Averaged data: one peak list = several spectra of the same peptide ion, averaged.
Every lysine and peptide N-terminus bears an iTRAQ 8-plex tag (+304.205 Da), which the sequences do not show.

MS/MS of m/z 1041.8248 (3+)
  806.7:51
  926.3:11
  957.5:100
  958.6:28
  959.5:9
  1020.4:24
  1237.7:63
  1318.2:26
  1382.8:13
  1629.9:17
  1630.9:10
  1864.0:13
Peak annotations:
* 957.5 = y8
* 1237.7 = b8
* 806.7 = b12-H2O²⁺
* 958.6 = y8 isotope
* 1318.2 = b21²⁺
* 1020.4 = b6-NH3
* 1629.9 = b12
* 1864.0 = b14
* 1630.9 = b12 isotope
Proposed sequence: TSQDWDTVGYTASFDTSPGQWQSVR - low, 60%

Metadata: The sample derives from Arabidopsis thaliana. Frag. method: CID. Fragment masses are of low resolution, good to about 0.5 m/z.